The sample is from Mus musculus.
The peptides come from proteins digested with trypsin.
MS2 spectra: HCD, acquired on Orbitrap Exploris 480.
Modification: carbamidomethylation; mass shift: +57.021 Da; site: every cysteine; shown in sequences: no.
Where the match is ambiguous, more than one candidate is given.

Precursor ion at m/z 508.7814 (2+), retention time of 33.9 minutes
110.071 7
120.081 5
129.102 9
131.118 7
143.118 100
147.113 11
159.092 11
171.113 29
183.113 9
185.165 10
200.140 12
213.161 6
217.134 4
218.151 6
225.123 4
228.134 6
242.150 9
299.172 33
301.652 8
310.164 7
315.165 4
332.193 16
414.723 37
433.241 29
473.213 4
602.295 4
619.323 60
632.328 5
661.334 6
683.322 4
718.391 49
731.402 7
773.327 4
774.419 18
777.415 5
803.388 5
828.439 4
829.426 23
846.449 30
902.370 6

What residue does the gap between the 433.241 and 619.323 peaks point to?
That is a gap of 186.082, so it matches tryptophan (W) (residue mass 186.079).

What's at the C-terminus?
Lysine [K].

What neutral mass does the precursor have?
Computed: 1015.548 Da. Method: (m/z − 1.00728) × 2.

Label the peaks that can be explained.
y1-H2O (129.10) | a2 (143.12) | y1 (147.11) | immonium W (159.09) | b2 (171.11) | y2-H2O (200.14) | y2 (218.15) | QV internal (228.13) | IQ internal (242.15) | b3 (299.17) | y5-NH3^2+ (301.65) | y5^2+ (310.16) | y3-NH3 (315.17) | y3 (332.19) | y7-H2O^2+ (414.72) | y4 (433.24) | WTNA internal (473.21) | y5-NH3 (602.30) | y5 (619.32) | y6 (718.39) | y7-H2O (828.44) | y7-NH3 (829.43) | y7 (846.45)

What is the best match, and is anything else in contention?
1) GIQVWTNAK (0.99)

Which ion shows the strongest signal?
The peak at m/z 143.118 belongs to a2, i.e. the first 2 residues (GI), charge 1+, minus CO.

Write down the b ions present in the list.
b2 and b3.

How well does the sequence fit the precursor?
Expected m/z 508.7798; deviation +3.1 ppm.

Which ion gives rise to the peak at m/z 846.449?
The peak at m/z 846.449 is y7: the last 7 residues (QVWTNAK), charge 1+.